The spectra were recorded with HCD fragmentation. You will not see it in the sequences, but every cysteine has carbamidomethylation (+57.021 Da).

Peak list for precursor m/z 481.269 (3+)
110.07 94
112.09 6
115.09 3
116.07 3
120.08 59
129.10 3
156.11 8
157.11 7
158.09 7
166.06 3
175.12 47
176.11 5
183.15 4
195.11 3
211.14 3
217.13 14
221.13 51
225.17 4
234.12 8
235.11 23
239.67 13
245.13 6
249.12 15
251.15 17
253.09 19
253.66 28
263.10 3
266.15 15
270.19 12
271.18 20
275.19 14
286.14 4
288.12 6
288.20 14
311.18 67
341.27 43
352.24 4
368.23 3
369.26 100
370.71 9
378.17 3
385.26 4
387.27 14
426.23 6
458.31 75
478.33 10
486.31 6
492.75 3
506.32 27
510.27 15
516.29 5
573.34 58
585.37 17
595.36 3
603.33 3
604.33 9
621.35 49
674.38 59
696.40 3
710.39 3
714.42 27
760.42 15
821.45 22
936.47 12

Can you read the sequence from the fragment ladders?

Converting the precursor at m/z 481.269 (3+) to neutral mass gives 1440.785 Da.

For the y series, read from the C-terminus and start from water plus a proton (19.018):
y1 175.12: +156.10 = R
y2 288.20: +113.08 = L/I
y3 387.27: +99.07 = V
y4 458.31: +71.04 = A
y5 573.34: +115.03 = D
y6 674.38: +101.04 = T
y7 821.45: +147.07 = F
y8 936.47: +115.02 = D
Subtract the last y ion from the whole peptide (MH+): 505.32 = a stretch of undetermined residues

b series, N-terminal residue first, counted from a proton (1.007):
b2 270.19: +269.18 = a gap that could be L/I + R
b3 369.26: +99.07 = V
b4 506.32: +137.06 = H
b5 621.35: +115.03 = D

That gives <gap 269.18>VHDFTDAVLR; these steps do not settle the rest. Mass does not tell L from I, so L stands for either.

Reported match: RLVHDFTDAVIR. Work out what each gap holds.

RL weighs 269.185, for the gap of 269.18.
Calculated mass 1440.784 Da; observed 1440.785 Da.

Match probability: 0.99
Fragment matches: b3 = 369.26 | immonium H = 110.07 | y4 = 458.31 | b5^2 = 311.18 | y6 = 674.38 | immonium F = 120.08 | y5 = 573.34 | internal FT-28 = 221.13 | b5 = 621.35 | y1 = 175.12 | a3 = 341.27 | b4^2 = 253.66 | b4 = 506.32 | internal DF-28 = 235.11 | y7 = 821.45 | y2-17 = 271.18 | internal HD = 253.09 | internal FT = 249.12 | y3 = 387.27 | y2 = 288.20 | y8 = 936.47 | b2 = 270.19 | a4 = 478.33 | y1-18 = 157.11 | y1-17 = 158.09 | internal TDA = 288.12 | b7-18^2 = 426.23 | immonium R-17 = 112.09 | internal DAV = 286.14 | b3-17 = 352.24 | b8^2 = 492.75 | internal DF = 263.10